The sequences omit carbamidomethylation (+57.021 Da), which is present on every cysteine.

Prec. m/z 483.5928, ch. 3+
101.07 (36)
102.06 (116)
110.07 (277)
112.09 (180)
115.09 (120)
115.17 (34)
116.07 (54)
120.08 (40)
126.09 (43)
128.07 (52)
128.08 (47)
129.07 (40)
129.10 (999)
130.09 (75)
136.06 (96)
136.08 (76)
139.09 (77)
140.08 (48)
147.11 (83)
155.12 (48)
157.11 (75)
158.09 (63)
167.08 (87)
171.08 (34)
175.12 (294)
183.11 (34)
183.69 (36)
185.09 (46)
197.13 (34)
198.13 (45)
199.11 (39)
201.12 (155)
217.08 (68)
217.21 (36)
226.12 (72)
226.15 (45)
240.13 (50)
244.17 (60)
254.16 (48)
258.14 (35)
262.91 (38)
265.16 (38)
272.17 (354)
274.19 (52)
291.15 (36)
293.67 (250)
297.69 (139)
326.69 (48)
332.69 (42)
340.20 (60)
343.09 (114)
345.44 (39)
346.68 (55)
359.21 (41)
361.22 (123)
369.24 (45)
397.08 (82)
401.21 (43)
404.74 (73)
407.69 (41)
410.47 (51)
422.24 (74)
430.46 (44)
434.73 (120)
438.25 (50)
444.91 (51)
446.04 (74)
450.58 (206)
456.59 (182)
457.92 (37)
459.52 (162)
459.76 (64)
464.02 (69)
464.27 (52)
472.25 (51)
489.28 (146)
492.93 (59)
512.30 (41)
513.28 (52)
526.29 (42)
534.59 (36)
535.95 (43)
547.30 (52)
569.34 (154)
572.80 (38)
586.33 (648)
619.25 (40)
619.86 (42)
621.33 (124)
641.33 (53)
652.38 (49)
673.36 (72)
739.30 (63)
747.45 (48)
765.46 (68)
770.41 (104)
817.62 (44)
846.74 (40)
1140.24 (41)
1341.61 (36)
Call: IKKAAS[Phospho]PSPQSVR
Confidence: high, 98%
Modifications: phosphorylation on S6
Calculated monoisotopic mass: 1447.7548 Da
Taxon: Homo sapiens
Observed mass: 1447.757 Da
Annotated peaks:
101.07	immonium Q
112.09	immonium R-NH3
157.11	y1-H2O+
158.09	y1-NH3+
175.12	y1+
274.19	y2+
293.67	y5++
361.22	y3+
472.25	y4-NH3+
489.28	y4+
586.33	y5+
673.36	y6+
765.46	b8-H3PO4+
770.41	y7+

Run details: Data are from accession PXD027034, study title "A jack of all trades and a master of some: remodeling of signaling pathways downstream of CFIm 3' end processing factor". Sample from Homo sapiens. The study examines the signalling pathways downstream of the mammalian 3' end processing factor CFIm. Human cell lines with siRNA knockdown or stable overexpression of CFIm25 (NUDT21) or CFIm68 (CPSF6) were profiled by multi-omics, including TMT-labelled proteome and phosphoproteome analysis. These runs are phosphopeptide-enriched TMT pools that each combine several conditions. Conditions of this sample: material: cultured cells (cell line). Instrument used: Q Exactive HF.